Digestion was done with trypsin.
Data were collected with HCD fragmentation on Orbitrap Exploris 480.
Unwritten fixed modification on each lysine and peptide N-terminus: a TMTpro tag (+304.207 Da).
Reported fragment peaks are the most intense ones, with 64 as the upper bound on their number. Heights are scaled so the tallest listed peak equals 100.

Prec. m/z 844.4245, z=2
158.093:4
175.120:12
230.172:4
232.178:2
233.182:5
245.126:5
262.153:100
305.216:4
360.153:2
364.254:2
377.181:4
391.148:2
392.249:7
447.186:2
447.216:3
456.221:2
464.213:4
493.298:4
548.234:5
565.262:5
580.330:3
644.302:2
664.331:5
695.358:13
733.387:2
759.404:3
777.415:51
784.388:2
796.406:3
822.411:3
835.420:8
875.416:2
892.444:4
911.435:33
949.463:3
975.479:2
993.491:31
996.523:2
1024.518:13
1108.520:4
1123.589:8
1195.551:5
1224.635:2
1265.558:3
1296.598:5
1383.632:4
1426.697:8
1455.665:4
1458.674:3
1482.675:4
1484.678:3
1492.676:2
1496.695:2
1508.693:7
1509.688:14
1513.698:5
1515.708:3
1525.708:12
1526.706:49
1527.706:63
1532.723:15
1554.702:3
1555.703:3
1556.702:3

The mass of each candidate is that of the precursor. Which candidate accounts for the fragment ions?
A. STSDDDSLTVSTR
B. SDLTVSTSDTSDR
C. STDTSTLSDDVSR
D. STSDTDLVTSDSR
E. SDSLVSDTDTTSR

D, that is, STSDTDLVTSDSR. Counting the matched b and y ions gives 10 for A, 5 for B, 10 for C, 22 for D and 6 for E.

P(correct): 0.99
Annotation: {"y1-NH3": 158.093, "y1": 175.120, "y2-NH3": 245.126, "y2": 262.153, "cleaved tag": 305.216, "y3-NH3": 360.153, "a1": 364.254, "y3": 377.181, "int TSDS": 391.148, "b1": 392.249, "y4-NH3": 447.186, "y4": 464.213, "b2": 493.298, "y5-NH3": 548.234, "y5": 565.262, "b3": 580.330, "y6": 664.331, "b4": 695.358, "y7-H2O": 759.404, "y7": 777.415, "b5": 796.406, "prec-H2O²⁺": 835.420, "y8-NH3": 875.416, "y8": 892.444, "b6": 911.435, "y9-H2O": 975.479, "y9": 993.491, "a7": 996.523, "b7": 1024.518, "y10": 1108.520, "b8": 1123.589, "y11": 1195.551, "b9": 1224.635, "y12": 1296.598, "b11": 1426.697}